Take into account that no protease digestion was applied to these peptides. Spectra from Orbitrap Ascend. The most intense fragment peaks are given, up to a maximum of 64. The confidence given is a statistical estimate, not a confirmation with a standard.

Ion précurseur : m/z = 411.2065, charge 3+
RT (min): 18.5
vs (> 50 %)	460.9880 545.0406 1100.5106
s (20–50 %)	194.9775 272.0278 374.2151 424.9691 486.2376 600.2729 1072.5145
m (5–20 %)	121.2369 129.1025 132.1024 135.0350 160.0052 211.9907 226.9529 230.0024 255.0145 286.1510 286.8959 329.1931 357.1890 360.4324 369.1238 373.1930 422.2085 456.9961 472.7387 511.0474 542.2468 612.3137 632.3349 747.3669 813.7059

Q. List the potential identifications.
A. REAQDSRQEL
P(correct): 0.99
Other possibilities: none

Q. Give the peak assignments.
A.
  1100.51 b(9)
  1072.51 a(9)
  600.27 b(5)
  486.24 b(8)^2
  747.37 y(6)
  357.19 b(3)
  632.33 y(5)
  422.21 b(7)^2
  542.25 b(9)-NH3^2
  286.15 b(2)
  329.19 a(3)
  132.10 y(1)

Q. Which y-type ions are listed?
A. y1, y5 and y6.

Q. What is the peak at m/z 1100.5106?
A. The ion b(9) accounts for m/z 1100.5106: the first 9 residues (REAQDSRQE), charge 1+.